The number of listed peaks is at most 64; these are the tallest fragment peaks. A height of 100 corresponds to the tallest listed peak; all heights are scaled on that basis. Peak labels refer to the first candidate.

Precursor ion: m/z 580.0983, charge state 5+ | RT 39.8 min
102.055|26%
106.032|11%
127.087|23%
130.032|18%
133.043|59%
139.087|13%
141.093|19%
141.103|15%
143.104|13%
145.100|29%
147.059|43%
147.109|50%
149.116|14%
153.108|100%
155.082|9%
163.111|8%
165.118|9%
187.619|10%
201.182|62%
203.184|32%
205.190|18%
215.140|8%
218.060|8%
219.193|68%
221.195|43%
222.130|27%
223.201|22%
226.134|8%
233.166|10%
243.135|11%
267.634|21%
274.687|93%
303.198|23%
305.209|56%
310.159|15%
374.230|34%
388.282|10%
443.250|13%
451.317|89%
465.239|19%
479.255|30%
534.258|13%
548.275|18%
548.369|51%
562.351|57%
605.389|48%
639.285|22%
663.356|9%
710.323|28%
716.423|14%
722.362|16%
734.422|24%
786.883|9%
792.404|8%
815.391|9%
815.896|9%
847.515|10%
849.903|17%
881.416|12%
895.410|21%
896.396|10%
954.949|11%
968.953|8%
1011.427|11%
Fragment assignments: 102.06 = immonium E; 133.04 = immonium C(cam); 274.69 = y2++; 303.20 = y3++; 305.21 = intact tag; 451.32 = y1+; 479.26 = b1+; 548.37 = y2+; 605.39 = y3+; 639.29 = b2+; 663.36 = int(DDK[+304.2054]); 710.32 = b3+; 716.42 = y4-H2O+; 722.36 = b7++; 734.42 = y4+; 786.88 = b8++; 792.40 = int(DDK[+304.2054]E); 815.39 = b9++; 815.90 = b9++ isotope; 847.52 = y5+; 895.41 = b10++; 896.40 = b5+; 968.95 = b11++; 1011.43 = b6+
Peptide: [+304.2054]-C[+71.0371]C[+57.0215]AADDK[+304.2054]EGC[+57.0215]FLLEGPK[+304.2054]
Estimated probability: 90%
Precursor mass error: -5.0 ppm | Share of listed intensity explained: 42% | Cleavages seen: 15 of 16 | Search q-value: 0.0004 | Measured neutral mass: 2895.455 Da

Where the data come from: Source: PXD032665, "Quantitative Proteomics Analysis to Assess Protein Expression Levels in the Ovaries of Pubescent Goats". The sample originates from Capra hircus. The sample: strain: Anhui white goat; material: ovary; itraq mix: prepubertal and pubertal ovaries. For digestion, trypsin was used. Recorded on Q Exactive HF.